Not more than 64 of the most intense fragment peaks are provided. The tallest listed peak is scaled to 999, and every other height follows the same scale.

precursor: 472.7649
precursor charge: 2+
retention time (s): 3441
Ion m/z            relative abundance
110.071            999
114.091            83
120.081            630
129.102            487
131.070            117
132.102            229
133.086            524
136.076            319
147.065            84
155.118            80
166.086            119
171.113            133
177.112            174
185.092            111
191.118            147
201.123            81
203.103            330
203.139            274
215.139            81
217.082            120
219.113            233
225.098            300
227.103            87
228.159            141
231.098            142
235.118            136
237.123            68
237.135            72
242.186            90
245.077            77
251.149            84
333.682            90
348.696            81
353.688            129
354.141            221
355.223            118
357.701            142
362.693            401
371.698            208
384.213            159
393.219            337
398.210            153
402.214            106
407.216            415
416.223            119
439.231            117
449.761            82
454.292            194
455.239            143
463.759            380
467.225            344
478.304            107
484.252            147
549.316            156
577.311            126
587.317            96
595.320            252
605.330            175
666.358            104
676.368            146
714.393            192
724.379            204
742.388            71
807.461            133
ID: HSEIKFAL
Confidence in the match: high, 99%
PTMs: none
Formula: C44H69N11O12
Precursor mass error: +2.7 ppm
Matched intensity: 52%
Backbone bonds with an ion: 7 of 7
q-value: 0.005
Protein's organism: Homo sapiens
Precursor neutral mass: 943.515 Da
Residues whose order the peaks leave open: none
Fragment matches: immonium H (110.07), y1-H2O (114.09), immonium F (120.08), y1 (132.10), internal FA-CO (191.12), y2 (203.14), internal SE (217.08), internal FA (219.11), b2 (225.10), internal IK (242.19), b3 (354.14), b6-H2O 2+ (362.69), b6 2+ (371.70), b7-H2O 2+ (398.21), b7 2+ (407.22), a4 (439.23), prec-H2O 2+ (463.76), b4 (467.23), y4 (478.30), b5-H2O (577.31), b5 (595.32), a6 (714.39), b6-H2O (724.38), b6 (742.39), y7 (807.46)

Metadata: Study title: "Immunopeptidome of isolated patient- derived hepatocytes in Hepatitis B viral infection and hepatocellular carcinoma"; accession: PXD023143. Source species: Homo sapiens. Conditions of this sample: extract: HLA-I bound peptides (immunoprecipitation). Digestion: none; peptides measured without protease treatment. The fragmentation method was HCD, and the measurements were made on Orbitrap Fusion Lumos.